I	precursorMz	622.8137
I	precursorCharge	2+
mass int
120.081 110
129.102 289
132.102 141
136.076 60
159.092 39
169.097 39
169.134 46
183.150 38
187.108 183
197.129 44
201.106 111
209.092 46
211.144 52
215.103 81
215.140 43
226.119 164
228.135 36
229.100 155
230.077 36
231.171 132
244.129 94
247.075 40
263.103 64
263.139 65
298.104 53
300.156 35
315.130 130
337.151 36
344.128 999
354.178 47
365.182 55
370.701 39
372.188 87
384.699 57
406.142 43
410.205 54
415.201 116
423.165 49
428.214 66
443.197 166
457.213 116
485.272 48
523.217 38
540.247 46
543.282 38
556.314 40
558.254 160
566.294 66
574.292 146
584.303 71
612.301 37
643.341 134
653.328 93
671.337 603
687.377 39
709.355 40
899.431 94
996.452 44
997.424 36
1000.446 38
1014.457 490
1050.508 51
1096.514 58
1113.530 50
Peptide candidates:
1. DKQGELPMDVL, 99%
Mods: none; Error: +0.8 ppm; Cleavages seen: 8 of 10; Source protein: Isobutyryl-CoA dehydrogenase, mitochondrial (acdh-9, Q95YB2); Location: 54-64; Taxon: Caenorhabditis elegans; Order not fixed by the main ion series: D1-K2, G4-E5
Marked peaks: 344.128 -> internal PMD | 671.337 -> b6 | 1014.457 -> b9 | 443.197 -> internal PMDV | 226.119 -> b2-H2O | 558.254 -> b5 | 574.292 -> y5 | 132.102 -> y1 | 643.341 -> a6 | 231.171 -> y2 | 315.130 -> internal QGE | 457.213 -> internal LPMD | 244.129 -> b2 | 899.431 -> b8 | 653.328 -> b6-H2O | 372.188 -> b3 | 428.214 -> internal QGEL | 384.699 -> b7++ | 1113.530 -> b10 | 354.178 -> b3-H2O | 540.247 -> b5-H2O | 996.452 -> b9-H2O | 687.377 -> y6 | 997.424 -> b9-NH3 | 300.156 -> internal GEL

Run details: Biological source: Caenorhabditis elegans. The sample: strain: syp-4::ha(ie29); gfp::cosa-1(meIs8); genotype: HA-tagged SYP-4, GFP-tagged COSA-1; material: meiotic nuclei from germline; time: young adult (48 hours after L1); medium: peptone-enriched nematode growth medium with E. coli OP50; treatment: bait: anti-HA antibody (SYP-4::HA); extract: anti-HA immunoprecipitation, in-gel digestion. Peptides were generated by digestion with chymotrypsin.